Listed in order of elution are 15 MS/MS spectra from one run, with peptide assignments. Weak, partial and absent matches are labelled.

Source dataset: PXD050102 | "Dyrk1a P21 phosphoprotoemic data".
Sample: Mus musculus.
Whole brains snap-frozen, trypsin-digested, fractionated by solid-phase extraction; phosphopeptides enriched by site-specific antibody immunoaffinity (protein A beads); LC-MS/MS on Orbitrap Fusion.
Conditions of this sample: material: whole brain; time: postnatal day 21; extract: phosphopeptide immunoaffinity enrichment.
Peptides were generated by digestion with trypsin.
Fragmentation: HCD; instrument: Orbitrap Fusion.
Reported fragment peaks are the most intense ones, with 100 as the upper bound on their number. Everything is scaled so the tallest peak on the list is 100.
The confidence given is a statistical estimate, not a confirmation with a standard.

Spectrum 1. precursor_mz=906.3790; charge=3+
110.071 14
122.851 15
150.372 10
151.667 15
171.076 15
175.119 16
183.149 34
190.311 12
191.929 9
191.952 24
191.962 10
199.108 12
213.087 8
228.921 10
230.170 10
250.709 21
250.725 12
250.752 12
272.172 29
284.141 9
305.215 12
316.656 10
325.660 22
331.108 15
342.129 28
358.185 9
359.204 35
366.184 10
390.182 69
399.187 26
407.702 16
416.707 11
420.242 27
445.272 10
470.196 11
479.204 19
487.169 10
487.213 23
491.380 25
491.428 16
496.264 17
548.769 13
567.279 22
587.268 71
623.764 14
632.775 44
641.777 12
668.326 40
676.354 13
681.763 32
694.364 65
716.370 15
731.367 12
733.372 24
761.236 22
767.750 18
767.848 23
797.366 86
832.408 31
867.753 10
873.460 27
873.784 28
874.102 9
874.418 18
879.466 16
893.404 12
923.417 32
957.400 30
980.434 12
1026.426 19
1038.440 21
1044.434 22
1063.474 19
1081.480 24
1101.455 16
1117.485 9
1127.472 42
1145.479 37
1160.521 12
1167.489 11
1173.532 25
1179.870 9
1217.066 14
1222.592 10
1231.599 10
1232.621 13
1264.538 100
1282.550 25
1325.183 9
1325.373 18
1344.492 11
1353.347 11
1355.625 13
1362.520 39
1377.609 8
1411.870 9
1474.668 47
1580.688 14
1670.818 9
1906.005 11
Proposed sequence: (+304.21)-DM(+15.99)TEC(+57.02)STPLPEDC(+57.02)S(+79.97)PTHSPR
ID confidence: 0.99
Competing matches: none
Elemental formula: C100[13C]7H171N28[15N]2O44PS3
Error: +0.4 ppm
Order not fixed by the main ion series: P8-L9, P10-S14, P15-T16
Explained peaks: 110.071 = H immonium, 175.119 = y1, 199.108 = int. TP, 272.172 = y2, 305.215 = cleaved tag, 342.129 = int. PED, 359.204 = y3, 420.242 = b1, 496.264 = y4, 567.279 = b2, 632.775 = y11-98^2, 668.326 = b3, 676.354 = y6-18, 681.763 = y11^2, 694.364 = y6, 733.372 = b4-64, 797.366 = b4, 893.404 = b5-64, 923.417 = y8-98, 957.400 = b5, 980.434 = b6-64, 1026.426 = b6-18, 1038.440 = y9-98, 1044.434 = b6, 1081.480 = b7-64, 1117.485 = a7, 1127.472 = b7-18, 1145.479 = b7, 1167.489 = y10-98, 1264.538 = y11-98, 1355.625 = b9, 1362.520 = y11, 1474.668 = y13-98

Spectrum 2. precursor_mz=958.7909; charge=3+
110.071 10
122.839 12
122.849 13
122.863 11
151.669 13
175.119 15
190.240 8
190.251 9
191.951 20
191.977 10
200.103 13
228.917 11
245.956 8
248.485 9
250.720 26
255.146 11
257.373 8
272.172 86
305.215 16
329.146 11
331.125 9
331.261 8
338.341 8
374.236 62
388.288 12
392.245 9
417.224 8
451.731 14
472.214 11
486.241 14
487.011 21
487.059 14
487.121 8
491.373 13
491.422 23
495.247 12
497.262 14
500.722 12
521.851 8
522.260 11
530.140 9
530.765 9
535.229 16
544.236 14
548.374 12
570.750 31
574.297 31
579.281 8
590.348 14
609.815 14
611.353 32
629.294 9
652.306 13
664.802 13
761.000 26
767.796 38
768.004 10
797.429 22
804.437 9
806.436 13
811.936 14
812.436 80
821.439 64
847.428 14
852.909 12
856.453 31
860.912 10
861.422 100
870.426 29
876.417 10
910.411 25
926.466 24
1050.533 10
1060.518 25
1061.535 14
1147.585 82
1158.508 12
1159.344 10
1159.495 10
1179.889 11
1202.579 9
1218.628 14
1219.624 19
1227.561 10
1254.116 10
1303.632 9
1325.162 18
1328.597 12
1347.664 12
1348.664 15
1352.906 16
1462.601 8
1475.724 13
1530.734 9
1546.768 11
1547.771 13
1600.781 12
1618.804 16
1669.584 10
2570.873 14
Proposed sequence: (+304.21)-S(+79.97)PTSQDSAVAAQEAPGHGTSPLEPR
ID confidence: 0.90
Competing matches: (+304.21)-SPTS(+79.97)QDSAVAAQEAPGHGTSPLEPR [0.05]
These differ only in where the modification sits.
Elemental formula: C111[13C]7H190N33[15N]2O46P
Error: -0.3 ppm
Order not fixed by the main ion series: P2-A8, V9-A10, G18-S20, P21-E23
Explained peaks under the best match: 110.071 = H immonium, 175.119 = y1, 255.146 = y2-17, 272.172 = y2, 305.215 = cleaved tag, 329.146 = int. AQE, 331.125 = int. SQD, 472.214 = b1, 497.262 = y9^2, 574.297 = y11^2, 609.815 = y12^2, 611.353 = y5, 652.306 = b3-18, 856.453 = y8, 1050.533 = y10, 1060.518 = b8-98, 1147.585 = y11, 1158.508 = b8, 1218.628 = y12, 1219.624 = y12 iso1, 1328.597 = b10, 1347.664 = y13, 1348.664 = y13 iso1, 1475.724 = y14, 1546.768 = y15, 1547.771 = y15 iso1, 1600.781 = y16-17

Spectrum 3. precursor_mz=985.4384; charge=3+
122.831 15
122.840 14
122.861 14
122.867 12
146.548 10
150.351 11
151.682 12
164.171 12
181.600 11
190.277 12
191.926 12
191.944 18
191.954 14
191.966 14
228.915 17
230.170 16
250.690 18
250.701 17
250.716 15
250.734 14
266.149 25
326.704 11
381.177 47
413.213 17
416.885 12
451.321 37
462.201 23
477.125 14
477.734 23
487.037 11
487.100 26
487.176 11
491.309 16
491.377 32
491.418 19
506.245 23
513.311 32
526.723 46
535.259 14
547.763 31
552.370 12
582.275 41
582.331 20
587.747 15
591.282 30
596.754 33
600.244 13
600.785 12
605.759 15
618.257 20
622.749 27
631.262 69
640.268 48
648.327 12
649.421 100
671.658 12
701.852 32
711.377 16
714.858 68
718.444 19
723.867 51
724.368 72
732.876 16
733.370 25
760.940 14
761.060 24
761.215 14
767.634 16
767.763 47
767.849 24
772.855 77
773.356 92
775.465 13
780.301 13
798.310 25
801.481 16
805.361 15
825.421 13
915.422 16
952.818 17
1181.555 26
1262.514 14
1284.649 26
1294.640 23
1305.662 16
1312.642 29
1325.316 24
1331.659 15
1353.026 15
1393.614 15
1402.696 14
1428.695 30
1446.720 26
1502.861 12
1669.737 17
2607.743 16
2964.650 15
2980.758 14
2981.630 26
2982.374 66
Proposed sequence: (+304.21)-AHS(+79.97)ENEGTSLPPADSC(+57.02)TS(+79.97)PTK(+304.21)
ID confidence: 0.95
Competing matches: none
Elemental formula: C104[13C]14H192N28[15N]4O49P2S
Error: -4.4 ppm
Order not fixed by the main ion series: A1-H2, S3-N5, G7-T8, S9-L10, P11-S18
Explained peaks: 266.149 = int. PPA, 381.177 = int. PPAD, 413.213 = b5-98^2, 451.321 = y1, 462.201 = b5^2, 477.734 = b6-98^2, 506.245 = b7-98^2, 513.311 = b2, 526.723 = b6^2, 552.370 = y2, 582.331 = b3-98, 596.754 = b8-18^2, 605.759 = b8^2, 640.268 = b9-18^2, 649.421 = y3, 711.377 = b4-98, 718.444 = y4-98, 723.867 = y11-98^2, 724.368 = y11-98^2 iso1, 772.855 = y11^2, 773.356 = y11^2 iso1, 825.421 = b5-98, 1312.642 = b10-98, 1446.720 = y11-98

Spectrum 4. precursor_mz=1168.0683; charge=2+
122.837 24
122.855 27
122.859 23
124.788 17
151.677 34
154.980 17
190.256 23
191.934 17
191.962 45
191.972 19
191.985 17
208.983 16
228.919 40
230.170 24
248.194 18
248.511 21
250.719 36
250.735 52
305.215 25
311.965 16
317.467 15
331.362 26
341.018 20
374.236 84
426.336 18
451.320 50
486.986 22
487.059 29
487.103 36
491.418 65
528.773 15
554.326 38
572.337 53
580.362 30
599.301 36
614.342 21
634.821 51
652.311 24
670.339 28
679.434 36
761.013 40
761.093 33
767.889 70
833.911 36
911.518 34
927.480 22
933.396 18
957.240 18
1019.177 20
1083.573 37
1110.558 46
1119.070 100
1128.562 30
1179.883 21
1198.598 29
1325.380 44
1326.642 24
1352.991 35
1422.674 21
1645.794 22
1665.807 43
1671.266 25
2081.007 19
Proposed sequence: (+304.21)-S(+79.97)PTPQNQDGDTMVEK(+304.21)
ID confidence: 0.95
Competing matches: none
Elemental formula: C82[13C]14H158N21[15N]4O37PS
Error: +6.9 ppm
Order not fixed by the main ion series: S1-T3, P4-N6, G9-D10, T11-M12
Explained peaks: 305.215 = cleaved tag, 451.320 = y1, 572.337 = b3-98, 580.362 = y2, 652.311 = b3-18, 679.434 = y3, 911.518 = y5, 1083.573 = y7, 1119.070 = parent-98^2, 1198.598 = y8, 1326.642 = y9, 1422.674 = y10-18, 1665.807 = y12

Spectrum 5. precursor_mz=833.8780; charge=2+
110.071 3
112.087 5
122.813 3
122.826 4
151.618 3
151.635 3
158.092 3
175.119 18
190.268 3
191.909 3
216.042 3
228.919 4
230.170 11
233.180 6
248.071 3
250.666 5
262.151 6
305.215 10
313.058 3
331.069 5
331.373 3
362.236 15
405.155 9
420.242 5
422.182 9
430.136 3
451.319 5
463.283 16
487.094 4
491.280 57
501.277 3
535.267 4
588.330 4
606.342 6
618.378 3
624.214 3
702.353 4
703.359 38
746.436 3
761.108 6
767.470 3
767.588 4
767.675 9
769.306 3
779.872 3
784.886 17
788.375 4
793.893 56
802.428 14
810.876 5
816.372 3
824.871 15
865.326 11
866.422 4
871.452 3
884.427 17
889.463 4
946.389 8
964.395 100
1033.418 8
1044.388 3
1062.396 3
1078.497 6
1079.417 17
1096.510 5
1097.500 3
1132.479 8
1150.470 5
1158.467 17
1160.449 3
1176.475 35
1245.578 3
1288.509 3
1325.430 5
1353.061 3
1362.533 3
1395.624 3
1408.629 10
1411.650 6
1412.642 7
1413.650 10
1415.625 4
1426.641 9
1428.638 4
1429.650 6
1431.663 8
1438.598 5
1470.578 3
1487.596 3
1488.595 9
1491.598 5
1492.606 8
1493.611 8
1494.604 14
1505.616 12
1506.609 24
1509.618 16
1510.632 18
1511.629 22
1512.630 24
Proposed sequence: (+304.21)-DSLT(+79.97)DTDIC(+57.02)SR
ID confidence: 0.50
Competing matches: (+304.21)-DSLTDT(+79.97)DIC(+57.02)SR [0.25]; (+304.21)-DS(+79.97)LTDTDIC(+57.02)SR [0.20]
These differ only in where the modification sits.
Explained peaks under the best match: 112.087 = R-17 immonium, 158.092 = y1-17, 175.119 = y1, 262.151 = y2, 305.215 = cleaved tag, 405.155 = y3-17, 420.242 = b1, 422.182 = y3, 535.267 = y4, 784.886 = parent-98^2, 824.871 = parent-18^2, 1132.479 = b7

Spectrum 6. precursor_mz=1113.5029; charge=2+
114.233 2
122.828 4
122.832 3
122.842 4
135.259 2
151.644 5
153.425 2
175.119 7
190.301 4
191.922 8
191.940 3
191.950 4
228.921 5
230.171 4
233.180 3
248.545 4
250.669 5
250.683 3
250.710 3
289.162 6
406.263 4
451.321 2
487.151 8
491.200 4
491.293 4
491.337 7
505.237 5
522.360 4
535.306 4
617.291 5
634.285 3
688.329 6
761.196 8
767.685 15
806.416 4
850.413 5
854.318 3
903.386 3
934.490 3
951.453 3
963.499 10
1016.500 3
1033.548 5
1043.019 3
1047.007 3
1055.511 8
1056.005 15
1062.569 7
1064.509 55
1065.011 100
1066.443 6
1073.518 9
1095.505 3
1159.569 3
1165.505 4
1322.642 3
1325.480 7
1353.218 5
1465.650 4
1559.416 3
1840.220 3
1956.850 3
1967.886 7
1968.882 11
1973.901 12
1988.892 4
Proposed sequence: (+304.21)-TEEGEIVYS(+79.97)AEESENR
ID confidence: 0.90
Competing matches: none
Elemental formula: C83[13C]7H142N21[15N]2O40P
Error: +9.6 ppm
Order not fixed by the main ion series: E3-E5, Y8-E11, S13-E14
Explained peaks: 175.119 = y1, 289.162 = y2, 406.263 = b1, 505.237 = y4, 535.306 = b2, 634.285 = y5, 850.413 = b5, 903.386 = y8-98, 963.499 = b6, 1062.569 = b7, 1064.509 = parent-98^2, 1065.011 = parent-98^2 iso1, 1066.443 = y9-98, 1165.505 = y10-98

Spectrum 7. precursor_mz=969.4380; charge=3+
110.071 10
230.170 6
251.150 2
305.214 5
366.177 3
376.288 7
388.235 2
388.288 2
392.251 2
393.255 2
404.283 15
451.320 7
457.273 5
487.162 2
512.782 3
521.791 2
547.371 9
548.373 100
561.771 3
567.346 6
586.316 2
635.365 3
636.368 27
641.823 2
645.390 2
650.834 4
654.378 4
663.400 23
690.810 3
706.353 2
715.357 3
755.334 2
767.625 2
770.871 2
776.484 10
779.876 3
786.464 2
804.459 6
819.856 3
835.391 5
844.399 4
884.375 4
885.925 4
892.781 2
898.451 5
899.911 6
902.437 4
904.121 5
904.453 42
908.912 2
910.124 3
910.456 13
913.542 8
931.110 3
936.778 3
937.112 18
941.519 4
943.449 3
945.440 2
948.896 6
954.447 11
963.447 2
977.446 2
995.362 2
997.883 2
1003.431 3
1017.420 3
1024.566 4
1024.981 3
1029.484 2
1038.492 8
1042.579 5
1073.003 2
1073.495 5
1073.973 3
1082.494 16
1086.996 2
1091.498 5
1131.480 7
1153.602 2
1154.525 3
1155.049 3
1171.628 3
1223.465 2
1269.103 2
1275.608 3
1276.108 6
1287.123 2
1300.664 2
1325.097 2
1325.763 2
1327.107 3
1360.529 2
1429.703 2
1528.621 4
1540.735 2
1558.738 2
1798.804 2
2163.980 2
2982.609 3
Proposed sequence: (+304.21)-QILHSDHM(+15.99)EM(+15.99)EPETMET(+79.97)K(+304.21)
ID confidence: 0.65
Competing matches: (+304.21)-QILHS(+79.97)DHM(+15.99)EM(+15.99)EPETMETK(+304.21) [0.15]; (+304.21)-QILHSDHM(+15.99)EM(+15.99)EPET(+79.97)METK(+304.21) [0.10]
These differ only in where the modification sits.
Explained peaks under the best match: 110.071 = H immonium, 305.214 = cleaved tag, 451.320 = y1, 641.823 = b8^2, 663.400 = y3-98, 706.353 = b9^2, 770.871 = b10-18^2, 779.876 = b10^2, 835.391 = b11-18^2, 844.399 = b11^2, 936.778 = parent-98^3, 963.447 = parent-18^3, 1073.495 = b15^2, 1540.735 = b10-18, 1558.738 = b10

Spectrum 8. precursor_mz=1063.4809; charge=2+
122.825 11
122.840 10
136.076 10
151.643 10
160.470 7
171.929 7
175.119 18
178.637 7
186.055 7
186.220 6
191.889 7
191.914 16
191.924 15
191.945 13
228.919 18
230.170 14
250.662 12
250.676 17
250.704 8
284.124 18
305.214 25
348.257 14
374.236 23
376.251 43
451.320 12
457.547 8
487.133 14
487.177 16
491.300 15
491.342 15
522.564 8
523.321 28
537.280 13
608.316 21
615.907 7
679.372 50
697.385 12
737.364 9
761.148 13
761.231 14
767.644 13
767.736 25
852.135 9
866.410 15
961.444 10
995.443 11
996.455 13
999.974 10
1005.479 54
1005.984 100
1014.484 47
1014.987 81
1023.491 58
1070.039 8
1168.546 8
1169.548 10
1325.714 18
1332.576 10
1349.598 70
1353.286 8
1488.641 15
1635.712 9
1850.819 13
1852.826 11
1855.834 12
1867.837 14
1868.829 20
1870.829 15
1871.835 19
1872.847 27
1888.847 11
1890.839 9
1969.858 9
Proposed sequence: (+304.21)-AFSS(+79.97)PQEEEEAGFTGR
ID confidence: 0.90
Competing matches: (+304.21)-AFS(+79.97)SPQEEEEAGFTGR [0.05]
These differ only in where the modification sits.
Elemental formula: C82[13C]7H134N21[15N]2O35P
Error: +6.9 ppm
Order not fixed by the main ion series: S3-S4, P5-E7, G12-G15
Explained peaks under the best match: 175.119 = y1, 305.214 = cleaved tag, 348.257 = a1, 376.251 = b1, 523.321 = b2, 537.280 = y5, 608.316 = y6, 679.372 = b4-98, 737.364 = y7, 995.443 = y9, 996.455 = y9 iso1, 1014.484 = parent-98^2, 1014.987 = parent-98^2 iso1, 1332.576 = y12-17, 1349.598 = y12

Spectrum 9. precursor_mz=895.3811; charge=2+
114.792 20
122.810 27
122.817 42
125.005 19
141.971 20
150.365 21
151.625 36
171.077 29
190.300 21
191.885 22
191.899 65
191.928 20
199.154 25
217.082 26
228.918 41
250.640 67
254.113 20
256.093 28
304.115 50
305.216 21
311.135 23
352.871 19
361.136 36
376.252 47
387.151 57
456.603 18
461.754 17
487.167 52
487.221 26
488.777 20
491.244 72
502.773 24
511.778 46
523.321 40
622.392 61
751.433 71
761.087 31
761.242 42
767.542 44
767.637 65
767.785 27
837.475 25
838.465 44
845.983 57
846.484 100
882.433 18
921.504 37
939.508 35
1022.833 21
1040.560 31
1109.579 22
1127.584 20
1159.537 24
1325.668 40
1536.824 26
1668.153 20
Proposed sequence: (+304.21)-AFVESTTSC(+57.02)TS(+79.97)ES
ID confidence: 0.65
Competing matches: (+304.21)-AFVESTTSC(+57.02)TSES(+79.97) [0.15]; (+304.21)-AFVESTTSC(+57.02)T(+79.97)SES [0.10]
These differ only in where the modification sits.
Explained peaks under the best match: 217.082 = y2-18, 304.115 = y3-98, 305.216 = cleaved tag, 376.252 = b1, 523.321 = b2, 622.392 = b3, 751.433 = b4, 838.465 = b5, 921.504 = b6-18, 939.508 = b6, 1040.560 = b7, 1109.579 = b8-18, 1127.584 = b8

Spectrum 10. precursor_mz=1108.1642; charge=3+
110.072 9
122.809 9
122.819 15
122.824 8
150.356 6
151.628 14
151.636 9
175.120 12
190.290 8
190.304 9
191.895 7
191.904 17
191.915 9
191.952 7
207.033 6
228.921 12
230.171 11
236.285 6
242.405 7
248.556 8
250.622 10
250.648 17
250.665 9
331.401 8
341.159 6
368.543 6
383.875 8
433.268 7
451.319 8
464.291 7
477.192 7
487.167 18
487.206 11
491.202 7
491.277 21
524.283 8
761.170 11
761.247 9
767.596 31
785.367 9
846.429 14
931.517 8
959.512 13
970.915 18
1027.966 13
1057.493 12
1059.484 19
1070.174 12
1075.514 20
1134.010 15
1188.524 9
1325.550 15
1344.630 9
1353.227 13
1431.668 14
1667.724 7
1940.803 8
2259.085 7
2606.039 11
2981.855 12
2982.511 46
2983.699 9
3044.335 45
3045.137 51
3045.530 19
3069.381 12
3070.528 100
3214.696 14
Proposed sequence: (+304.21)-SAS(+79.97)AENIPDLPC(+57.02)DHSGVEGAAGELC(+57.02)PER
ID confidence: 0.50
Competing matches: (+304.21)-S(+79.97)ASAENIPDLPC(+57.02)DHSGVEGAAGELC(+57.02)PER [0.40]
These differ only in where the modification sits.
Explained peaks under the best match: 110.072 = H immonium, 175.120 = y1, 785.367 = y6-18, 846.429 = b6-98, 959.512 = b7-98, 970.915 = y18^2, 1057.493 = b7, 1059.484 = y10, 1075.514 = parent-98^3, 1188.524 = y11, 1344.630 = y13, 1431.668 = y14, 1940.803 = y18

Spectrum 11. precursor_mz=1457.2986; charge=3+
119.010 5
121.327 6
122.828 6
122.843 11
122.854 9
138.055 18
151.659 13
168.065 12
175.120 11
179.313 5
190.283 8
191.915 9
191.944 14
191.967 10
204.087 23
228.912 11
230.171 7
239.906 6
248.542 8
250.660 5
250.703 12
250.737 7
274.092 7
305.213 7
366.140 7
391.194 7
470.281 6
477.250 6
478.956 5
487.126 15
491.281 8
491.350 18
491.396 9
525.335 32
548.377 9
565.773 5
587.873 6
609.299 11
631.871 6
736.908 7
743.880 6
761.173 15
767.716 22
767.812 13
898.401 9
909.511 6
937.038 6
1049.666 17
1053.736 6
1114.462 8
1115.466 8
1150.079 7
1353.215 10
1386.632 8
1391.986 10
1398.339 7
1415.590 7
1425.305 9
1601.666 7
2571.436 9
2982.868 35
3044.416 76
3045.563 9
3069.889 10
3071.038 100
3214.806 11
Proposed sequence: (+304.21)-TAAK(+304.21)S(+79.97)PDLSNQNS(+79.97)DQANEEWETASESSDFASER
ID confidence: 0.65
Competing matches: (+304.21)-TAAK(+304.21)S(+79.97)PDLS(+79.97)NQNSDQANEEWETASESSDFASER [0.15]; (+304.21)-T(+79.97)AAK(+304.21)SPDLSNQNS(+79.97)DQANEEWETASESSDFASER [0.05]; none of these [0.15]
These differ only in where the modification sits.
Explained peaks under the best match: 175.120 = y1, 305.213 = cleaved tag, 391.194 = y3, 525.335 = b5-98^2, 609.299 = y5, 736.908 = b8^2, 898.401 = y8, 909.511 = b12-98^2, 1049.666 = b5-98, 1114.462 = y10, 1115.466 = y10 iso1, 1150.079 = b16-98^2, 1415.590 = y13, 1601.666 = y14

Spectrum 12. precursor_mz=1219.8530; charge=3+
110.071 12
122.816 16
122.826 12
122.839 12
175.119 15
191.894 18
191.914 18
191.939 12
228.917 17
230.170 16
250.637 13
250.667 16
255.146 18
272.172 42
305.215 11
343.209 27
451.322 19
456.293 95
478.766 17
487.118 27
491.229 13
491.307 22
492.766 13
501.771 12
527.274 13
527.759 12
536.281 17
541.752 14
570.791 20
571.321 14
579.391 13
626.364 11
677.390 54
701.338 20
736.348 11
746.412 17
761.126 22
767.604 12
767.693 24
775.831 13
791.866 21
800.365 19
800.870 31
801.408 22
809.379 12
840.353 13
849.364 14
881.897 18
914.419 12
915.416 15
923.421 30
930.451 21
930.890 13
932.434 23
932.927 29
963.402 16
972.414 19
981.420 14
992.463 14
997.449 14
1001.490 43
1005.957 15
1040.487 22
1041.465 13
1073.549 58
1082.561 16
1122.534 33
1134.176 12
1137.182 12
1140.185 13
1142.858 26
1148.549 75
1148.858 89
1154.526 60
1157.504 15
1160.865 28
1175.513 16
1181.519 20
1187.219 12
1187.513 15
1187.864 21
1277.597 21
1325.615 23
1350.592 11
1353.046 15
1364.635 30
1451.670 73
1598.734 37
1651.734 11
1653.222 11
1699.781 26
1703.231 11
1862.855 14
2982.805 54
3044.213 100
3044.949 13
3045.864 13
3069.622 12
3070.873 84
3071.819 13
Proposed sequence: (+304.21)-RTDS(+79.97)THSSNES(+79.97)EYTFSSEFAETEDIAPR
ID confidence: 0.50
Competing matches: (+304.21)-RTDST(+79.97)HSSNES(+79.97)EYTFSSEFAETEDIAPR [0.35]; (+304.21)-RTDSTHS(+79.97)SNES(+79.97)EYTFSSEFAETEDIAPR [0.05]
These differ only in where the modification sits.
Explained peaks under the best match: 110.071 = H immonium, 175.119 = y1, 255.146 = y2-17, 272.172 = y2, 305.215 = cleaved tag, 343.209 = y3, 456.293 = y4, 492.766 = b6-98^2, 536.281 = b7-98^2, 541.752 = b6^2, 571.321 = y5, 677.390 = b3, 701.338 = b10-98^2, 746.412 = b4-98, 801.408 = y7, 849.364 = b12-98^2, 923.421 = y16-17^2, 930.451 = y8, 930.890 = b13-98^2, 981.420 = b14-98^2, 1001.490 = y9, 1148.549 = y10, 1277.597 = y11, 1364.635 = y12, 1451.670 = y13, 1598.734 = y14, 1699.781 = y15, 1862.855 = y16

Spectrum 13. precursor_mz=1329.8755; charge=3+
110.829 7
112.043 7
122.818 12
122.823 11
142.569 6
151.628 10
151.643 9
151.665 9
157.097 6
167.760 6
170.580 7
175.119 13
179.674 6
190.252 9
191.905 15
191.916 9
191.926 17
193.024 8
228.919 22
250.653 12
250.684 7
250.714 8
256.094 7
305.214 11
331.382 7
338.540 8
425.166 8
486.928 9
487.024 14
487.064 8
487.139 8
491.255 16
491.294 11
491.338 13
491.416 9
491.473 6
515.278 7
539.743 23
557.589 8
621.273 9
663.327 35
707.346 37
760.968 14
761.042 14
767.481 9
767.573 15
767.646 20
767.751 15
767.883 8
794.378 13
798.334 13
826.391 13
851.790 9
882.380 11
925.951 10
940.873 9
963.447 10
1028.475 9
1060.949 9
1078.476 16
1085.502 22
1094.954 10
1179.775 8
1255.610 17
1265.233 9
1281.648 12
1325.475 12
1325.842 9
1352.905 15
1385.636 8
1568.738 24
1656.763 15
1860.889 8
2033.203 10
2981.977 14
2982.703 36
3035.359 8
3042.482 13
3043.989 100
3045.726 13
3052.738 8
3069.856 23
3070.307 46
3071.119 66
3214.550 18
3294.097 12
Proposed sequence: (+304.21)-NEDYHDYSSTDVS(+79.97)PEES(+79.97)PSEGLGSFSPGSYQR
ID confidence: 0.30
Competing matches: (+304.21)-NEDYHDYSS(+79.97)TDVSPEES(+79.97)PSEGLGSFSPGSYQR [0.10]; (+304.21)-NEDYHDYS(+79.97)STDVSPEES(+79.97)PSEGLGSFSPGSYQR [0.10]; (+304.21)-NEDYHDYSST(+79.97)DVSPEES(+79.97)PSEGLGSFSPGSYQR [0.10]; none of these [0.40]
These differ only in where the modification sits.
Explained peaks under the best match: 175.119 = y1, 305.214 = cleaved tag, 539.743 = b6^2, 621.273 = b7^2, 663.327 = b3, 707.346 = y6, 794.378 = y7, 826.391 = b4, 940.873 = b13-17^2, 963.447 = b5, 1028.475 = y9, 1078.476 = b6, 1085.502 = y10, 1255.610 = y12, 1568.738 = y15

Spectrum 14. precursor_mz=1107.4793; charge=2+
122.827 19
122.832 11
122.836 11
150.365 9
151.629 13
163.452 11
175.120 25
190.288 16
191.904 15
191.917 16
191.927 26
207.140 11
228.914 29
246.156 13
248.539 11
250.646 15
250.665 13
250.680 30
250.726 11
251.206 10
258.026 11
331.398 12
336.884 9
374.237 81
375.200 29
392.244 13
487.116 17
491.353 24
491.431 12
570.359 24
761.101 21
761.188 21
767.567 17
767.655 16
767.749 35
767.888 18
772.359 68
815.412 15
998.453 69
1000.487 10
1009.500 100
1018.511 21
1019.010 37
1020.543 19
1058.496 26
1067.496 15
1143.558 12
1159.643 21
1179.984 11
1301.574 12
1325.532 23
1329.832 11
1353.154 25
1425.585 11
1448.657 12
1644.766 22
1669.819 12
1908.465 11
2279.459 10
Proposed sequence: (+304.21)-S(+79.97)PVFSFS(+79.97)PEPGAGDEAR
ID confidence: 0.95
Competing matches: none
Elemental formula: C85[13C]7H139N21[15N]2O36P2
Error: +1.7 ppm
Order not fixed by the main ion series: S1-F4, S5-S7, P8-E9, P10-D14
Explained peaks: 175.120 = y1, 246.156 = y2, 375.200 = y3, 570.359 = b3-98, 772.359 = y8, 815.412 = b4, 998.453 = y10, 1058.496 = parent-98^2, 1301.574 = y13-98, 1448.657 = y14-98, 1644.766 = y16-98

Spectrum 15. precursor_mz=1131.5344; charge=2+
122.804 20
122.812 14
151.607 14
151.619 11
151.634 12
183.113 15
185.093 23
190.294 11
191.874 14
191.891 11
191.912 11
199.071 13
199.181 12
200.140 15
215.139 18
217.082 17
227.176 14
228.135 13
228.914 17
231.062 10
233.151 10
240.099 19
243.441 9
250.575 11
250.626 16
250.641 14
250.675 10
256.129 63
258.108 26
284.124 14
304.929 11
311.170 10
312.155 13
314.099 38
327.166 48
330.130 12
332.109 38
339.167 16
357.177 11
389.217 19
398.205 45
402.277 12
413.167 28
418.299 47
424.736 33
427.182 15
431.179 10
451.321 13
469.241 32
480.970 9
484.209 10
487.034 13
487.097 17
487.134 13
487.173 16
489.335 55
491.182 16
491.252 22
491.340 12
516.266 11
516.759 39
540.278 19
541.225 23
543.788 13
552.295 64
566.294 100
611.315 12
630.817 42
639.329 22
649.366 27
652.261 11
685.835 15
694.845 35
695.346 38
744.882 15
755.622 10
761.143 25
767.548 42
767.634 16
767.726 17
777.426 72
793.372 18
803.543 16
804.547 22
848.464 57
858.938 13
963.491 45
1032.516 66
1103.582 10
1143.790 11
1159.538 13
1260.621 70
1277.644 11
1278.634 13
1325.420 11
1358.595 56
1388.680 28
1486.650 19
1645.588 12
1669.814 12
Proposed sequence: (+304.21)-LAC(+57.02)QADS(+79.97)VEQVDDTILT
ID confidence: 0.99
Competing matches: none
Elemental formula: C85[13C]7H154N21[15N]2O38PS
Error: +3.7 ppm
Order not fixed by the main ion series: S7-E9, V11-I15, L16-T17
Explained peaks: 215.139 = y2-18, 233.151 = y2, 314.099 = int. DDT-18, 330.130 = int. VDD, 332.109 = int. DDT, 339.167 = int. VEQ-18, 357.177 = int. VEQ, 418.299 = b1, 431.179 = int. VDDT, 489.335 = b2, 649.366 = b3, 777.426 = b4, 848.464 = b5, 963.491 = b6, 1032.516 = b7-98, 1260.621 = b9-98, 1358.595 = b9, 1388.680 = b10-98, 1486.650 = b10